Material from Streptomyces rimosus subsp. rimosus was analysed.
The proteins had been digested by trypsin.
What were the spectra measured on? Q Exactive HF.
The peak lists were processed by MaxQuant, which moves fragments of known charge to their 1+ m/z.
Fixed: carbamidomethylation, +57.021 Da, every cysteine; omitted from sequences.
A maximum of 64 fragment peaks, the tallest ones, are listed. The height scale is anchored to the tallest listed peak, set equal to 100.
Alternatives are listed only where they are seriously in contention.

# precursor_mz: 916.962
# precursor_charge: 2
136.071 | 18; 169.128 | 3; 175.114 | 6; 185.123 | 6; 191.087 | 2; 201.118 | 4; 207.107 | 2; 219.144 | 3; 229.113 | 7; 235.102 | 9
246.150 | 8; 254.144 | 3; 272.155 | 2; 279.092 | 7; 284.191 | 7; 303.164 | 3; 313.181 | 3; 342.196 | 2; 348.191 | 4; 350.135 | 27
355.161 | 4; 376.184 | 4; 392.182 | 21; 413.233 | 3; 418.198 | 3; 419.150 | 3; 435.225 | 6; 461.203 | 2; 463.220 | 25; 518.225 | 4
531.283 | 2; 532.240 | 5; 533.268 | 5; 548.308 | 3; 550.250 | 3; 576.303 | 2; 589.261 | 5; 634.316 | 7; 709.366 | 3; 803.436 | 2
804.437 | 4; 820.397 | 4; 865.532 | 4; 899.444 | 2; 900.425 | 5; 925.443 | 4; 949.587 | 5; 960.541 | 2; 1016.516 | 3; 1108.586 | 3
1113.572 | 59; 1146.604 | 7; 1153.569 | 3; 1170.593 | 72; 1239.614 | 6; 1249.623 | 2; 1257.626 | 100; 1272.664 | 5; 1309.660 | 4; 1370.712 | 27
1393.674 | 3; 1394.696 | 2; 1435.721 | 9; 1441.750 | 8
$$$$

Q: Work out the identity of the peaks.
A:
y_5	533.268
y_6 +T	634.316
y_7 +W	820.397
y_9 +VP	1016.516
y_10 +P	1113.572
y_11 +G	1170.593
y_12 +S	1257.626
y_13 +L	1370.712
y_14 +A	1441.750
b_3 +IDY	392.182
b_4 +A	463.220
b_5 +L	576.303
y_8-H2O	899.444
y_8-NH3	900.425
y_11-NH3	1153.569
y_12-H2O	1239.614
a_4	435.225
a_5	548.308
internal-YAL	348.191
internal-DYA	350.135

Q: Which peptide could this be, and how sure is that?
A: IDYALSGPVPWTSAEAR 99%

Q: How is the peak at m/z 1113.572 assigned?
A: What appears at m/z 1113.572 is y_10, namely the last 10 residues (PVPWTSAEAR), charge 1+.

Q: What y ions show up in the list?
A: y5, y6, y7, y9, y10, y11, y12, y13 and y14.